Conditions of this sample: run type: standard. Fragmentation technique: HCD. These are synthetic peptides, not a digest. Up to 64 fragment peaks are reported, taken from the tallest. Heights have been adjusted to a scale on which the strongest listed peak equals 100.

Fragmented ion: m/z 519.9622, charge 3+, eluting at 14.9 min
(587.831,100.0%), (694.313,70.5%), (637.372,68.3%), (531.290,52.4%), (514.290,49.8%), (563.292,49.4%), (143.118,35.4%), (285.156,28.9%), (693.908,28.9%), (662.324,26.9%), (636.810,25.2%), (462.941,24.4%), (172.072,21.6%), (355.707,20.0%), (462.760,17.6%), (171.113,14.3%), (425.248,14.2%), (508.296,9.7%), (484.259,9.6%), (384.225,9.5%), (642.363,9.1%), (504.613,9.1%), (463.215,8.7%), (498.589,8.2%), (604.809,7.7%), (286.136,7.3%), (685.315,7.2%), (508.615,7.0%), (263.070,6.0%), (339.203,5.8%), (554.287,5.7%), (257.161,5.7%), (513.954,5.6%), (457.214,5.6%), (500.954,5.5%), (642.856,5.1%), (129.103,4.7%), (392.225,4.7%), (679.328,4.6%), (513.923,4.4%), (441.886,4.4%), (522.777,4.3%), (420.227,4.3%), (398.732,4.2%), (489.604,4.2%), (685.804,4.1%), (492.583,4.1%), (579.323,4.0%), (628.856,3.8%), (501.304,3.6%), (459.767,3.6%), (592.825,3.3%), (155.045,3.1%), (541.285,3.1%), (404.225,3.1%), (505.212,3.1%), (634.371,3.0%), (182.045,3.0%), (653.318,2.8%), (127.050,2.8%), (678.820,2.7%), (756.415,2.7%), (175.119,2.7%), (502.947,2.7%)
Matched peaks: 175.119: y1 | 404.225: y4 | 541.285: y5 | 398.732: y7++ | 462.760: y8++ | 531.290: y9++ | 587.831: y10++ | 637.372: y11++ | 425.248: y11+++ | 693.908: y12++ | 462.941: y12+++ | 500.954: y13+++ | 172.072: b2 | 285.156: b3 | 384.225: b4 | 634.371: b6 | 459.767: b8++ | 522.777: y9-NH3++ | 579.323: y10-NH3++ | 628.856: y11-NH3++ | 155.045: b2-NH3 | 257.161: a3 | 513.954: prec-H2O+++ | 514.290: prec-NH3+++
Potential peptides:
* GNLVLHQRVHTGAR [near certain, 99%]
Molecular formula: C66H112N26O18; Order not shown by the fragments: T11-A13